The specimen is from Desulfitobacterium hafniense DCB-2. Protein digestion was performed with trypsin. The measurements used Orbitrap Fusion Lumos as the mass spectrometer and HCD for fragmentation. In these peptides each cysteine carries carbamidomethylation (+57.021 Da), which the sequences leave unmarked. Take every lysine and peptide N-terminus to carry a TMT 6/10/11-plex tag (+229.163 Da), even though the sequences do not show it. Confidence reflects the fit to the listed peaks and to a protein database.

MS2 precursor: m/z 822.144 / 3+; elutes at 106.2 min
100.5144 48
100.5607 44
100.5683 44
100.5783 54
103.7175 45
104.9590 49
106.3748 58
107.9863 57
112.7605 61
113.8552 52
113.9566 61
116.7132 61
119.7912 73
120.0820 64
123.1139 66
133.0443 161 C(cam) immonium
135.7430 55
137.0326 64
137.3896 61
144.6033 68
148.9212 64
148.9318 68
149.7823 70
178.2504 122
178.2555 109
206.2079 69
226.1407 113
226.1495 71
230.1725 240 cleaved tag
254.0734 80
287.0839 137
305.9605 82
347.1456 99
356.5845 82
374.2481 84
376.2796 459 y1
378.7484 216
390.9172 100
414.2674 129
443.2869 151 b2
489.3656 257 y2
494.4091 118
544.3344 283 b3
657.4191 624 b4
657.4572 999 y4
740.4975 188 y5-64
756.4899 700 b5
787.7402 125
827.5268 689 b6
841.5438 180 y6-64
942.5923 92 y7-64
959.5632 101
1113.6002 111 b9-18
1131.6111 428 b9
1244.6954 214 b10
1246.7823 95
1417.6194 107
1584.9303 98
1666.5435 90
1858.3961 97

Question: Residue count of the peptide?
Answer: 19 residues long.

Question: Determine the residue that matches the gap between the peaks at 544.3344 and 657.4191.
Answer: The match is leucine or isoleucine (L/I): gap 113.0847, residue mass 113.0841.

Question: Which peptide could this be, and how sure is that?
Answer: {"NVTLVACSGLLTTTM(ox)PALK": "high, 99%"}